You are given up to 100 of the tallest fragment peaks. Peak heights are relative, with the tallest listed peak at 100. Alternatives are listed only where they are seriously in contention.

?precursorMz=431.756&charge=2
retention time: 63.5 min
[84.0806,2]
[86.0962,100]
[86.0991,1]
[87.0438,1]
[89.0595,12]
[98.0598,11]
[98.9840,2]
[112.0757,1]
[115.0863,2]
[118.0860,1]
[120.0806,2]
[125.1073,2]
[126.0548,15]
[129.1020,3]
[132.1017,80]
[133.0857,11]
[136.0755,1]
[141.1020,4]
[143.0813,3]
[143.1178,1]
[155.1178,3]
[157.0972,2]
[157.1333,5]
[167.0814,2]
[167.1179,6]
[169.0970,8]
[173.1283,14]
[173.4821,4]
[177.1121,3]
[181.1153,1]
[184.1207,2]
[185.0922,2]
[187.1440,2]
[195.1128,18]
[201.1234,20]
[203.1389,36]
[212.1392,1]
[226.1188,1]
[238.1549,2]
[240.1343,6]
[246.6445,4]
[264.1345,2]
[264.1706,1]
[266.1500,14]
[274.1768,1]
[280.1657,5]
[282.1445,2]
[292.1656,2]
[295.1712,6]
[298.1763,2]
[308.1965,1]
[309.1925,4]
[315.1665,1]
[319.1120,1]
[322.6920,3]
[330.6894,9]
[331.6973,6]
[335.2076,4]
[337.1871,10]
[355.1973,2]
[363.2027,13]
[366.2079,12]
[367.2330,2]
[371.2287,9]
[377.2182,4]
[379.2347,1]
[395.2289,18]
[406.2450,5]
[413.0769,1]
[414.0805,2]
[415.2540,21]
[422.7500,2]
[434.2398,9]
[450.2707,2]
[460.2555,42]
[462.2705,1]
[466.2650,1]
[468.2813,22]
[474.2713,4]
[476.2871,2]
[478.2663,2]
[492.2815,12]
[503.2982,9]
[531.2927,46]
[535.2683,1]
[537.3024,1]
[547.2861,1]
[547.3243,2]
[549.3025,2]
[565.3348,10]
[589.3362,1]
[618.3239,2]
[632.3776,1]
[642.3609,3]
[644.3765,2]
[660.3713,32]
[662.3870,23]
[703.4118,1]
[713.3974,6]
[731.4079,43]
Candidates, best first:
- TVPPPPAAL - low
- LSPPPPAAL - very low
- VTPPPPAAL - very low
Another sequence also explains some of the peaks.
Fragment assignments (top candidate):
86.0962,Imm-L/I
115.0863,AA-CO internal
132.1017,y1
141.1020,PA-CO internal
143.0813,AA internal
167.1179,PP-CO internal
169.0970,PA internal
173.1283,a2
195.1128,PP internal
201.1234,b2
203.1389,y2
240.1343,PAA internal
266.1500,PPA internal
274.1768,y3
280.1657,b3-H2O
292.1656,PPP internal
298.1763,b3
337.1871,PPAA internal
363.2027,PPPA internal
367.2330,a4
371.2287,y4
377.2182,b4-H2O
395.2289,b4
422.7500,precursor-H2O^2+
434.2398,PPPAA internal
460.2555,PPPPA internal
468.2813,y5
474.2713,b5-H2O
492.2815,b5
531.2927,PPPPAA internal
565.3348,y6
589.3362,b6
632.3776,a7
642.3609,b7-H2O
660.3713,b7
662.3870,y7
703.4118,a8
713.3974,b8-H2O
731.4079,b8

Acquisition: Sample origin: Homo sapiens. Was there a digestion step? No, the peptides were measured without protease treatment. Instrument used: Orbitrap Fusion. Fragmentation used: HCD.